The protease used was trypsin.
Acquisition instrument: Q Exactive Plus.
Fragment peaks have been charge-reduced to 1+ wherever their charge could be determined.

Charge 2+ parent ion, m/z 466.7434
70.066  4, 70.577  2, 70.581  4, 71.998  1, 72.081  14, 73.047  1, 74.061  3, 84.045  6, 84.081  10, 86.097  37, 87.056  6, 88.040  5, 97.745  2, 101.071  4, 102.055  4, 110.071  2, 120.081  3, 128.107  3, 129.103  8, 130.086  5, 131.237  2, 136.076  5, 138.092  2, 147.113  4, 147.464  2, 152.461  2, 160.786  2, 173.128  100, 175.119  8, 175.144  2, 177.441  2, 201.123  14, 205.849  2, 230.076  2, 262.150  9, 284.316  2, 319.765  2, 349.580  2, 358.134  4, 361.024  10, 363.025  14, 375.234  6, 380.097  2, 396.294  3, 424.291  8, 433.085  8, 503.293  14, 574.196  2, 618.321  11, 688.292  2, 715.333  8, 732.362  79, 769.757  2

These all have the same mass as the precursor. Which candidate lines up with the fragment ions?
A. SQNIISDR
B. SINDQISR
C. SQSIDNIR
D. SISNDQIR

B. The b and y ion matches total 1 for A, 7 for B, 1 for C and 3 for D.

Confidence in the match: 99%
Peak labels: a(2) = 173.128, y(6) = 732.362, immonium L/I = 86.097, b(2) = 201.123, y(4) = 503.293, y(5) = 618.321, y(2) = 262.150, y(1) = 175.119, y(6)-NH3 = 715.333, immonium Q-NH3 = 84.045, immonium N = 87.056, y(3) = 375.234, immonium D = 88.040, int. NDQ = 358.134, immonium Q = 101.071, int. ND = 230.076